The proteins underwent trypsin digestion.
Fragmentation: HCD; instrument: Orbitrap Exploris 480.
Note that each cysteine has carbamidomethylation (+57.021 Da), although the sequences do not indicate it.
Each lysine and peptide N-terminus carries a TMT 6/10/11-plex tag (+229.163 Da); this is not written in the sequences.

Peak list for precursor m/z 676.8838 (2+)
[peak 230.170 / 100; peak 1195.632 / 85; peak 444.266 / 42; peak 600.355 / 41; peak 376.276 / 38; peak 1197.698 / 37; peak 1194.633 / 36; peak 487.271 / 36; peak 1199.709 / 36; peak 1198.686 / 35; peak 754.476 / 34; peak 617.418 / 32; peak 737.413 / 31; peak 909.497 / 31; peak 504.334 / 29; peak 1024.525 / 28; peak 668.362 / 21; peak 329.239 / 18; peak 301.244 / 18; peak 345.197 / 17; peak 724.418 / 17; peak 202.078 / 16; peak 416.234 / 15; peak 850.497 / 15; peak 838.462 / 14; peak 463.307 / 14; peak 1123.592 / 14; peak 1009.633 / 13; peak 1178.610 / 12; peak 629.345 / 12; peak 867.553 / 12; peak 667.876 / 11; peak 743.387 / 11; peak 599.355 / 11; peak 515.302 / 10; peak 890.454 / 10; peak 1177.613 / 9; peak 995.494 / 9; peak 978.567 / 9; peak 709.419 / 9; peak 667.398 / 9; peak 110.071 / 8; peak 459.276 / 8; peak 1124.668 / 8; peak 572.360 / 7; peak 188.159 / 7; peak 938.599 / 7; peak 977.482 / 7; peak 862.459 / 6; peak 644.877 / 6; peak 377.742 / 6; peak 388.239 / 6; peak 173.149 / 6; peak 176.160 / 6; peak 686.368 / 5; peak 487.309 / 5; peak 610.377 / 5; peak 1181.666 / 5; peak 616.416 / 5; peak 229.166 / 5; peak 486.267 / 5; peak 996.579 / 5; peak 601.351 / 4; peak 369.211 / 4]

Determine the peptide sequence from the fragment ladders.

Precursor m/z 676.8838 at 2+ works out to 1351.753 Da neutral mass.

y ions read from the C-terminal end; the starting point is water plus a proton (19.018):
y1 376.276: +357.258 = K(+229.16)
y2 463.307: +87.031 = S
y3 610.377: +147.070 = F
y4 667.398: +57.021 = G
y5 724.418: +57.020 = G
y6 838.462: +114.044 = N
y7 909.497: +71.035 = A
y8 1024.525: +115.028 = D
The whole peptide (MH+) lies 328.24 above the last y ion, matching V with the terminal +229.16

From a start of one proton (1.007), the b ions read from the N-terminal end:
b1 329.239: +328.232 = V with the terminal +229.16
b2 444.266: +115.027 = D
b3 515.302: +71.036 = A
b4 629.345: +114.043 = N
b5 686.368: +57.023 = G
b6 743.387: +57.019 = G
b7 890.454: +147.067 = F
b8 977.482: +87.028 = S
MH+ - H2O - last b ion: 357.27 = K(+229.16)

We match the spectrum to VDANGGFSK, calculated mass 1351.750 Da.

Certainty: 99%
Assigned peaks: tag ion = 230.170, a1 = 301.244, b1 = 329.239, y1 = 376.276, b2 = 444.266, y2 = 463.307, a3 = 487.309, b3 = 515.302, a4 = 601.351, y3 = 610.377, b4 = 629.345, y4 = 667.398, precursor-H2O^2 = 667.876, precursor-NH3^2 = 668.362, b5 = 686.368, y5 = 724.418, b6 = 743.387, y6 = 838.462, a7 = 862.459, b7 = 890.454, y7 = 909.497, b8 = 977.482, y8 = 1024.525
Probable co-eluting peptide: DAALHLQK, 2+, precursor 677.42. Ions: b2 = 416.234, b3 = 487.271, y2 = 504.334, b4 = 600.355, y3 = 617.418, b5 = 737.413, y4 = 754.476, b6 = 850.497, y6 = 938.599, y7 = 1009.633